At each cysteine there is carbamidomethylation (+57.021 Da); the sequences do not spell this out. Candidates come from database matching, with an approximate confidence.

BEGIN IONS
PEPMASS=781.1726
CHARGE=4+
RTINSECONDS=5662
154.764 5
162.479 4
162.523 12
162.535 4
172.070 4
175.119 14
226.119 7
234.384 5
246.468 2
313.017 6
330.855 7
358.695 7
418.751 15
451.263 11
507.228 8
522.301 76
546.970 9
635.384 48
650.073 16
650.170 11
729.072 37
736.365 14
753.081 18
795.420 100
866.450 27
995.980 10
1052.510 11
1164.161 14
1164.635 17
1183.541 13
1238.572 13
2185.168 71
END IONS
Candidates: {"GNKPVHTILLNPHVHLIGEDAACIAYIR": "90%"}
Monoisotopic mass: 3120.6655 Da; Precursor mass error: -1.3 ppm; Intensity explained: 68%; Bond coverage: 10 of 27; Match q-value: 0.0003; Neutral mass: 3120.661 Da; Stretches of unproven order: G1-N2, K3-I17, G18-E19, Y26-I27
Ions assigned: {"b2": 172.070, "y1": 175.119, "b7-H2O²⁺": 358.695, "y3": 451.263, "y4": 522.301, "y5": 635.384, "b20³⁺": 729.072, "y6": 795.420, "y7": 866.450, "y9": 1052.510, "y11": 1238.572, "b20": 2185.168}

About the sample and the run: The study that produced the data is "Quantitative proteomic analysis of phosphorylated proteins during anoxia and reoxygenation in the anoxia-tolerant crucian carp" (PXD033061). Sample: Carassius carassius. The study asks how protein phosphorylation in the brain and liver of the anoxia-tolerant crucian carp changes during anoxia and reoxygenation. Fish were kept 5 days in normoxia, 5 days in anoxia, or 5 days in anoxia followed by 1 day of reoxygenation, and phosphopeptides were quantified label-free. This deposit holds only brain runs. Experimental condition: material: brain; extract: phosphopeptides (TiO2 enrichment). Proteolysis was carried out with trypsin. The spectra were recorded on Q Exactive.